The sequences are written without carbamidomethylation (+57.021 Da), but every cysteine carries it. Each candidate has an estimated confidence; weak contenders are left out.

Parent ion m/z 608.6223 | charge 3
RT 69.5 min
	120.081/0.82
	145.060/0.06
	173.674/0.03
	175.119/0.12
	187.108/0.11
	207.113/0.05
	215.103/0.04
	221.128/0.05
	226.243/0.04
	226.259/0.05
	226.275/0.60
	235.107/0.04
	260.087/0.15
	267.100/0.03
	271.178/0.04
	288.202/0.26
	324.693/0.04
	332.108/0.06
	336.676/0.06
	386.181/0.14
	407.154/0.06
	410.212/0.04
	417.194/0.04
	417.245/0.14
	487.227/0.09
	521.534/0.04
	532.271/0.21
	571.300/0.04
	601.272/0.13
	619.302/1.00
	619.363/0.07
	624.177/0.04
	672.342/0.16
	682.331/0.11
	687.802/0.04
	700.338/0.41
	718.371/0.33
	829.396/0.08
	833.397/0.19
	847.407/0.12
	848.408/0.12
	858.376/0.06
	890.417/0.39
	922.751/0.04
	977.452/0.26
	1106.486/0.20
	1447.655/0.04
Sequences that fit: {"TFHTGGVFSGDVSDEIR": "very high, 99%"}
Mods: none; Formula: C79H118N22O28; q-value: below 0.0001; Protein's organism: Chlamydomonas reinhardtii
Ion assignments: 175.119 -> y1 | 288.202 -> y2 | 417.245 -> y3 | 532.271 -> y4 | 619.302 -> y5 | 718.371 -> y6 | 833.397 -> y7 | 890.417 -> y8 | 977.452 -> y9 | 386.181 -> b3 | 487.227 -> b4 | 601.272 -> b6 | 700.338 -> b7 | 847.407 -> b8 | 1106.486 -> b11 | 271.178 -> y2-NH3 | 682.331 -> b7-H2O | 829.396 -> b8-H2O | 221.128 -> a2 | 672.342 -> a7 | 145.060 -> int(SG) | 187.108 -> int(VS) | 207.113 -> int(FS-CO) | 215.103 -> int(DV) | 235.107 -> int(FS) | 260.087 -> int(SGD) | 332.108 -> int(SDE) | 407.154 -> int(FSGD) | 120.081 -> imm F | 848.408 -> b8 13C

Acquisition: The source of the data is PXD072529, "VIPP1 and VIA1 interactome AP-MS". The study covers Synechocystis sp. PCC 6803 and Chlamydomonas reinhardtii. Sample details: extract: co-immunoprecipitation eluate, in-gel trypsin digest. Protein digestion was performed with trypsin. For these spectra the fragmentation method was HCD.